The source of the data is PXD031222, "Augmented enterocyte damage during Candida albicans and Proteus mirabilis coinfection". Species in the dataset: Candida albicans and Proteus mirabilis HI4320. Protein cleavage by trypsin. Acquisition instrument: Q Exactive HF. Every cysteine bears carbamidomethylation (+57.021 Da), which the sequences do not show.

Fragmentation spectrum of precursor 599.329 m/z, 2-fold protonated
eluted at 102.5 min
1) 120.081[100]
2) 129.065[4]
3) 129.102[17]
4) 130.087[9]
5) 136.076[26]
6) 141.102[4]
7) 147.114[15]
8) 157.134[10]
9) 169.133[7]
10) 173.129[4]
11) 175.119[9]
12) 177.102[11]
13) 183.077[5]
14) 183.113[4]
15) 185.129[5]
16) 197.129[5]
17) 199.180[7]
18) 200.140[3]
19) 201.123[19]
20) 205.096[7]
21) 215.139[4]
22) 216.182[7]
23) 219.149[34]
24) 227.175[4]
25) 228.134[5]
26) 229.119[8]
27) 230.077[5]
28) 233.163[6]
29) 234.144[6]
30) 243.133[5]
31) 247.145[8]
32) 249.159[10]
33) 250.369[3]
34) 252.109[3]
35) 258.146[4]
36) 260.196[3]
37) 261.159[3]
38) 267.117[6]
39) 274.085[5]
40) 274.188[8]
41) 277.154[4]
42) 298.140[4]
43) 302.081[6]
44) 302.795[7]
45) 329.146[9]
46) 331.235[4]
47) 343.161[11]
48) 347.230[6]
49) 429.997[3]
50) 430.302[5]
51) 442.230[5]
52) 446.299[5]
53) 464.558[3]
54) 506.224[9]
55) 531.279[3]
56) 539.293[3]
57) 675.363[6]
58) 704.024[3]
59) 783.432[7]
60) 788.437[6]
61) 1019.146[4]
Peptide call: FVYINDVLSK
Estimated confidence: secure
Could also be: n/a
Mods: none; Elemental formula: C57H88N12O16; Calculated monoisotopic mass: 1196.6441 Da; Matched intensity: 63%; Residues whose order the peaks leave open: F1-V2, N5-D6
Peak identities:
120.081: immonium F
219.149: a2
136.076: immonium Y
201.123: int LS
129.102: y1-H2O
147.114: y1
343.161: int IND
249.159: int YI-CO
329.146: int NDV
506.224: int YIND
130.087: y1-NH3
247.145: b2
675.363: y6
347.230: y3
234.144: y2
788.437: y7
442.230: int INDV
446.299: y4
230.077: int ND
228.134: int IN
277.154: int YI
183.113: int LS-H2O
173.129: int LS-CO
200.140: int IN-CO